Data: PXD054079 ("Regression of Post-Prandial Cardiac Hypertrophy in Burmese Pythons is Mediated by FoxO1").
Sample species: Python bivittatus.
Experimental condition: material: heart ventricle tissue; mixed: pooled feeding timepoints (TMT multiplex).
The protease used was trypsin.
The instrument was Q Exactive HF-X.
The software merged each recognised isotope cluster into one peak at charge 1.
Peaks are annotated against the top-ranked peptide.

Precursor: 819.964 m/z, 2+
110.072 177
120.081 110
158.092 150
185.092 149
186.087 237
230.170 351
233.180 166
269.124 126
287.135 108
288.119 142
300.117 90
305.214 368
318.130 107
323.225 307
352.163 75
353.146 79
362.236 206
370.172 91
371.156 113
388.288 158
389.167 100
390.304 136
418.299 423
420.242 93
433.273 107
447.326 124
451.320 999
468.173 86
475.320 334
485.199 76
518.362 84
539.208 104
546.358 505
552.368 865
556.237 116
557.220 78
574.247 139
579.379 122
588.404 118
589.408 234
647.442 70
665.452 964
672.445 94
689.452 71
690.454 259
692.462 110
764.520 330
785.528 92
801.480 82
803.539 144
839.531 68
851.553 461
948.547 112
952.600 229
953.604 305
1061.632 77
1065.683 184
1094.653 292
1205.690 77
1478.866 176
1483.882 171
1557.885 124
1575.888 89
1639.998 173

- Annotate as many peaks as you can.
  451.320: y1; 665.452: y3; 552.368: y2; 851.553: y5; 305.214: whole tag; 764.520: y4; 186.087: b2; 952.600: y6; 1065.683: y7; 158.092: a2; 288.119: internal-TDA; 574.247: b6; 269.124: b3-H2O; 556.237: b6-H2O; 371.156: b4-NH3; 287.135: b3; 318.130: internal-TTD; 389.167: internal-ATTD; 370.172: b4-H2O; 300.117: internal-TTD-H2O; 557.220: b6-NH3; 485.199: b5-H2O; 647.442: y3-H2O

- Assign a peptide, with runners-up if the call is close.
  NATTDALTSVLTK(tmtpro), 0.99

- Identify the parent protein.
  Ankyrin-3 isoform X22 (ANK3, A0A9F5N0V8), residues 3670 to 3682.

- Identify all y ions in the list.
  y1, y2, y3, y4, y5, y6 and y7.

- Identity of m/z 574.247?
  The ion b6 accounts for m/z 574.247: the first 6 residues (NATTDA), charge 1+.